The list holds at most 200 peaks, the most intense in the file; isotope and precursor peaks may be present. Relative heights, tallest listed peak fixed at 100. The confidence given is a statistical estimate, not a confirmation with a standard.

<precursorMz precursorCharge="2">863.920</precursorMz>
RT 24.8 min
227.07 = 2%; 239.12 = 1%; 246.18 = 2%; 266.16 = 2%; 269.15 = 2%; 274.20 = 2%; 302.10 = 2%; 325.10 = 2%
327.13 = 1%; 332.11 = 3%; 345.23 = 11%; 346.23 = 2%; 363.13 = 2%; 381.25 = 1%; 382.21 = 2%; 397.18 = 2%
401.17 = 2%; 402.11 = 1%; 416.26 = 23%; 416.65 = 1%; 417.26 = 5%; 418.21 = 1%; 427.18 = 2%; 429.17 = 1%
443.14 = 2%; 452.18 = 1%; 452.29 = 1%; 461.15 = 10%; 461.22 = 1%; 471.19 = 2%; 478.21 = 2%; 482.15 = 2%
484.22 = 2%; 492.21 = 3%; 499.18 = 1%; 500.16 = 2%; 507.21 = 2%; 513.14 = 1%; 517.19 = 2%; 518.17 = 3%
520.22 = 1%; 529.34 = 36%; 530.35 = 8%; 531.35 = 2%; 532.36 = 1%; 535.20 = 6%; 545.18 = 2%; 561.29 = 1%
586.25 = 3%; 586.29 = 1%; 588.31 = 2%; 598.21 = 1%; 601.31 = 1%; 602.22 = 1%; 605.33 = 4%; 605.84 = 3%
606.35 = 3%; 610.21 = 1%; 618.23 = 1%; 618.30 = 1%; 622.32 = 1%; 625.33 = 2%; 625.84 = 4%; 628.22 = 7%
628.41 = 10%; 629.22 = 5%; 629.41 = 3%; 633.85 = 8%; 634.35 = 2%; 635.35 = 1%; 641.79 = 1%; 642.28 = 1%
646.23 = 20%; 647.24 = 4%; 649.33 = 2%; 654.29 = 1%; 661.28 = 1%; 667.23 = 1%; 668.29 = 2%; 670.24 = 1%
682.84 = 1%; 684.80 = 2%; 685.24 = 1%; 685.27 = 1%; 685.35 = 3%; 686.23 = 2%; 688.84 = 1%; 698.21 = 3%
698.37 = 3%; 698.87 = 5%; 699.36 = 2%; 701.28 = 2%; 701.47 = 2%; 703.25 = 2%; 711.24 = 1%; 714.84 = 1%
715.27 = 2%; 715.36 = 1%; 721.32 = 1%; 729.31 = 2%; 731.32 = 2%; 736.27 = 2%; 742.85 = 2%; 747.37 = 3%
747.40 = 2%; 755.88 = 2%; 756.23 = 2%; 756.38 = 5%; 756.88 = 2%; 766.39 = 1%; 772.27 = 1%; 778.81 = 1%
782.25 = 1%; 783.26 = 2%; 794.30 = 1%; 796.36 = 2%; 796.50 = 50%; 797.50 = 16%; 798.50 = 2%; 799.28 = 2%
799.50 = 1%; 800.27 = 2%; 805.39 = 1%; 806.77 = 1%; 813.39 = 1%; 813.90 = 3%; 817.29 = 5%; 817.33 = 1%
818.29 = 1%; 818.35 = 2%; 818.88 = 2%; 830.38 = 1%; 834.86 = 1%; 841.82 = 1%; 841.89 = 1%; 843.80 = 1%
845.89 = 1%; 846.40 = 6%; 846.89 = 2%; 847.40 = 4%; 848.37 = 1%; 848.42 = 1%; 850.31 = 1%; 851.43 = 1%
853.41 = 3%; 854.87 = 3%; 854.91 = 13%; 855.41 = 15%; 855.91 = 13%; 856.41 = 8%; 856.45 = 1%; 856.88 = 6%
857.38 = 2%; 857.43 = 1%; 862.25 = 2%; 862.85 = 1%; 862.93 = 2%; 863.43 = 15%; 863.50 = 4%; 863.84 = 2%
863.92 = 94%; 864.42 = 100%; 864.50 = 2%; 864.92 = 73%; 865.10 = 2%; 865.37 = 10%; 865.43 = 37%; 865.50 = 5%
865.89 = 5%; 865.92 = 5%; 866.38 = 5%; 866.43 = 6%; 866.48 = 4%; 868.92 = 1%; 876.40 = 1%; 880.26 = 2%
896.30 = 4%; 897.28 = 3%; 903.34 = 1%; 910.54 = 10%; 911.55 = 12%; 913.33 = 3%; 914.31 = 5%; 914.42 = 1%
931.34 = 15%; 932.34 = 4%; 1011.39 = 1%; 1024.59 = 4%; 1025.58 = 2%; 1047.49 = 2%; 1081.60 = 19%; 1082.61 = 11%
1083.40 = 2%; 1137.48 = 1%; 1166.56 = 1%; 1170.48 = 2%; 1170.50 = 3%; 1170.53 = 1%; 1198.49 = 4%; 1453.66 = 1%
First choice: TDDEGQGNNPAVIAAVR
ID confidence: secure, 99%
Lower-ranked matches: none found
Modified residues: none | Molecular formula: C70H115N23O28 | Share of listed intensity explained: 70% | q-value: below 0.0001 | Measured neutral mass: 1725.825 Da
Matched peaks: b3 332.11, y3 345.23, internal-NPAV 382.21, y4 416.26, y4 13C 417.26, b4-H2O 443.14, b4 461.15, b5-H2O 500.16, b5 518.17, y5 529.34, y5 13C 530.35, y5 13C2 531.35, y12^2 605.33, y12^2 13C 605.84, y12^2 13C2 606.35, y13-NH3^2 625.33, b6-H2O 628.22, y6 628.41, y6 13C 629.41, y13^2 633.85, y13^2 13C 634.35, b6 646.23, b6 13C 647.24, b7-H2O 685.24, b7-NH3 686.23, y14^2 698.37, y14^2 13C 698.87, b7 703.25, y15-NH3^2 747.37, y15^2 755.88, y8 796.50, y8 13C 797.50, y8 13C2 798.50, b8-H2O 799.28, y8 13C3 799.50, b8-NH3 800.27, y16^2 813.39, b8 817.29, parent-H2O^2 854.91, parent-NH3^2 855.41, parent-NH3^2 13C 855.91, parent-NH3^2 13C2 856.41, parent^2 863.92, parent^2 13C 864.42, parent^2 13C2 864.92, parent^2 13C3 865.43, a9 903.34, y9 910.54, y9 13C 911.55, b9-H2O 913.33, b9-NH3 914.31, b9 931.34, b9 13C 932.34, y10 1024.59, y11 1081.60, y11 13C 1082.61, a12 1170.50, b12 1198.49, b15 1453.66

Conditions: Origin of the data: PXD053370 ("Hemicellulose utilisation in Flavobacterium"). Source organism: Flavobacterium sp. F52. The sample: strain: DSM2064 (UW101); material: whole cells; medium: minimal A medium with xyloglucan. The protease here was trypsin. Mass spectrometer used: Orbitrap Fusion.